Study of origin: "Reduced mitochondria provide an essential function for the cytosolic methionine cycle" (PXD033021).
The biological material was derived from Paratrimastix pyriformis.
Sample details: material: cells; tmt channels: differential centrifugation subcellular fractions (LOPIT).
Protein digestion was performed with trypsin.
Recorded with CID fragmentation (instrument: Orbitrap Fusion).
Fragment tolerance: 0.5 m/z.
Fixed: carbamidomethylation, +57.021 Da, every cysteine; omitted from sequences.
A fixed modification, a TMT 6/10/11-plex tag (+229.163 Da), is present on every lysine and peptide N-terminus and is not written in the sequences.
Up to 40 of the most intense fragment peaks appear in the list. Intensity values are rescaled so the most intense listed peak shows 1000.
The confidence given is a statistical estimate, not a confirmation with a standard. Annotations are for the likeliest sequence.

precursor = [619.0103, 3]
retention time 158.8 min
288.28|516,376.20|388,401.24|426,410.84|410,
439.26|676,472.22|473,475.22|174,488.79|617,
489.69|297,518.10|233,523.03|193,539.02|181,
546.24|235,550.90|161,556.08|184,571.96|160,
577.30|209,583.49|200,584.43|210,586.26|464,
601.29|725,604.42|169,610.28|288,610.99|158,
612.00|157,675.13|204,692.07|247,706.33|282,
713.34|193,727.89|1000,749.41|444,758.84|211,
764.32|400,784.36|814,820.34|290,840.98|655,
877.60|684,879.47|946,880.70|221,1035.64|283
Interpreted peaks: y2 +LR at 288.28; y3 +I at 401.24; y4 +A at 472.22; y5 +E at 601.29; y6 +Y at 764.32; y7 +D at 879.47; y9 +GV at 1035.64; y9^2+ at 518.10; b4 at 586.26; b5 +Y at 749.41; b6 +A at 820.34; b7 +G at 877.60; b7^2+ at 439.26; b8^2+ +V at 488.79; b9^2+ +D at 546.24; b12^2+ +YEA at 727.89; b13^2+ +I at 784.36; b14^2+ +L at 840.98
Proposed sequence: GTVVYAGVDYEAILR (secure)
Modifications: only the fixed ones
Calculated mass: 1854.0090 Da
Cleavages seen: 11 of 14
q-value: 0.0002
Protein match: Cobalamin synthesis protein P47K (PAPYR_6463, A0ABQ8UME8)
Protein positions: 759-773
Neutral mass: 1854.009 Da
Order not shown by the fragments: G1-V4